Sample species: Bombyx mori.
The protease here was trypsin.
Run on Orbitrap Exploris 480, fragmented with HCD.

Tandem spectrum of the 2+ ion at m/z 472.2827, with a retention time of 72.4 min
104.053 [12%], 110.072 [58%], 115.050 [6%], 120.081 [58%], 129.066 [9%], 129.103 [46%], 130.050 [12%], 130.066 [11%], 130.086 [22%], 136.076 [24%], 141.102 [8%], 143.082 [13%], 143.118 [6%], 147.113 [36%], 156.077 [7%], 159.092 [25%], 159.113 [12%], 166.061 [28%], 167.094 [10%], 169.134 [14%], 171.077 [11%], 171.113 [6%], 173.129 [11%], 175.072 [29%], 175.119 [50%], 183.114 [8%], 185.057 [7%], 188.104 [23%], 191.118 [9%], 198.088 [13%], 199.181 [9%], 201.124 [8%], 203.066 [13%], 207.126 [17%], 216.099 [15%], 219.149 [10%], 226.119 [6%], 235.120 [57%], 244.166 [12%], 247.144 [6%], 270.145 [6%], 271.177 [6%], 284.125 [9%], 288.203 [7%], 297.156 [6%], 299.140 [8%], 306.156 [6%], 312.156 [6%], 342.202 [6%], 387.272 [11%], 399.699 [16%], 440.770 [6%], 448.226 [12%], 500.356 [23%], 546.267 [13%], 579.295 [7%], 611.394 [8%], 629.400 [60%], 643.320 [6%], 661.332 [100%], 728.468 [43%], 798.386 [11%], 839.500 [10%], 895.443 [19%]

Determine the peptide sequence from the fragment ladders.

The neutral mass of the precursor (m/z 472.2827, 2+) is 942.551 Da.

The y-ion series, read from the C-terminus, with a start of 19.018 (water plus a proton):
y1 175.119: +156.101 = R
y2 288.203: +113.084 = L/I
y3 387.272: +99.069 = V
y4 500.356: +113.084 = L/I
y5 629.400: +129.044 = E
y6 728.468: +99.068 = V
The whole peptide (MH+) lies 215.09 above the last y ion, matching possibly N + T, or Q + S (order not shown)

Reading, N- to C-terminus: {215.09}VELVLR (unresolved stretches are given as masses). Read L as L or I.

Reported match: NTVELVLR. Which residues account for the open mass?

NT weighs 215.091, for the gap of 215.09.
Peptide mass: 942.550 Da (calculated).

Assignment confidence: 99%
Peak assignments: {"y1": 175.119, "a2": 188.104, "b2-H2O": 198.088, "b2": 216.099, "y2-NH3": 271.177, "y2": 288.203, "b3-H2O": 297.156, "int VEL": 342.202, "y3": 387.272, "y4": 500.356, "y5-H2O": 611.394, "y5": 629.400, "y6": 728.468}